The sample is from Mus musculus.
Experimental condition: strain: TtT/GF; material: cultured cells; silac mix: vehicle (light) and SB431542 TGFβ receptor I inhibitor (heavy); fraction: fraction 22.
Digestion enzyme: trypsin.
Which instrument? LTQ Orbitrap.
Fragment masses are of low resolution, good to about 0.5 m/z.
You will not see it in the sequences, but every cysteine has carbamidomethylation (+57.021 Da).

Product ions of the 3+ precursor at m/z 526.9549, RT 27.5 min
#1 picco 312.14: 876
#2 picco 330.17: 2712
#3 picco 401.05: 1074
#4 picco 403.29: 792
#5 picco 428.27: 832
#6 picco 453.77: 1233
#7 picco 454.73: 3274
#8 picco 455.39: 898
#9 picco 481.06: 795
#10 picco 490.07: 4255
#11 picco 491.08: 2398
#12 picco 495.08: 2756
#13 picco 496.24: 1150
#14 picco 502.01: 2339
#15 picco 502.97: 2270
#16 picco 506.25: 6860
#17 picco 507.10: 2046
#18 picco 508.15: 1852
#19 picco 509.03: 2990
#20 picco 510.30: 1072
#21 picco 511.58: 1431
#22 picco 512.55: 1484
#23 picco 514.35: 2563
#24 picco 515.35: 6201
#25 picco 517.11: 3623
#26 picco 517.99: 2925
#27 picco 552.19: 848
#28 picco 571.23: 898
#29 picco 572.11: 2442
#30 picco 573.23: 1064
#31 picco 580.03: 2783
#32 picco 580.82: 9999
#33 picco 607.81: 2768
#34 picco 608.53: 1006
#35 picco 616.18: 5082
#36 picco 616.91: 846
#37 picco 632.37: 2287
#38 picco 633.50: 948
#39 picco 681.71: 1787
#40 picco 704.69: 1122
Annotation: 403.29 = y3, 428.27 = y8(2+), 580.82 = y11(2+), 616.18 = y12(2+)
Top candidate: ESMAGNK[Label:13C(6)]PANAVLHK[Label:13C(6)]
Probability: 99%
Error: +2.7 ppm | Matched intensity: 18% | Bond coverage: 4 of 14 | Source protein: Chromodomain-helicase-DNA-binding protein 4 (Chd4, Q6PDQ2) | Location: 1841-1855 | Protein's organism: Mus musculus | Order not shown by the fragments: E1-M3, G5-K7, P8-V12, L13-K15